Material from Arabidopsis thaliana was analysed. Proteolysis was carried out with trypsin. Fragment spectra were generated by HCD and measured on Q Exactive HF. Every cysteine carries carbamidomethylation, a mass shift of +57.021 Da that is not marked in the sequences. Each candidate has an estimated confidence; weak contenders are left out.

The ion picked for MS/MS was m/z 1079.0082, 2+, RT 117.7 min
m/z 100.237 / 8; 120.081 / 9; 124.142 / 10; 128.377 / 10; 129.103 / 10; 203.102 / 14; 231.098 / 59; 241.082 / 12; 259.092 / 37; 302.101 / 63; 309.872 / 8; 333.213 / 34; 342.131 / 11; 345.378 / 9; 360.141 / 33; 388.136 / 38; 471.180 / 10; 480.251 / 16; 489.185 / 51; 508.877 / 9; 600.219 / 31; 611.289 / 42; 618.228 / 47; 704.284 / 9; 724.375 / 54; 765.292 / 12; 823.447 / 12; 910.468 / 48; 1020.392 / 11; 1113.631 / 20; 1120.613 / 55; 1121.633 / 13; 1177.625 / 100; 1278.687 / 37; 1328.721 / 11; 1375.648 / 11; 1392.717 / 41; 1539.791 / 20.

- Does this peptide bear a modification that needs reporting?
  Yes, specifically oxidation on M16.

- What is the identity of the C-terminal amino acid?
  Lysine (K).

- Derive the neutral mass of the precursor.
  2156.002 Da; that is (m/z − 1.00728) times 2.

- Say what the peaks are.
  [(333.213, "y3"), (480.251, "y4"), (611.289, "y5"), (724.375, "y6"), (823.447, "y7"), (910.468, "y8"), (1120.613, "y10"), (1177.625, "y11"), (1278.687, "y12"), (1392.717, "y13"), (1539.791, "y14"), (231.098, "b2"), (360.141, "b3"), (489.185, "b4"), (618.228, "b5"), (765.292, "b6"), (129.103, "y1-H2O"), (1113.631, "y11-CH4SO"), (1328.721, "y13-CH4SO"), (342.131, "b3-H2O"), (471.180, "b4-H2O"), (600.219, "b5-H2O"), (1020.392, "b9-NH3"), (203.102, "a2"), (241.082, "EE-H2O internal"), (259.092, "EE internal"), (388.136, "EEE internal"), (120.081, "imm. F")]

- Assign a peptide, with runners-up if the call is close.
  TEEEEFNTGPLSVLMM(+15.99)SVK, probability 98%

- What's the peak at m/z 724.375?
  The m/z 724.375 peak is y6, meaning the last 6 residues (LMMSVK), charge 1+.

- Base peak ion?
  m/z 1177.625 is assigned as y11, that is, the last 11 residues (GPLSVLMMSVK), charge 1+.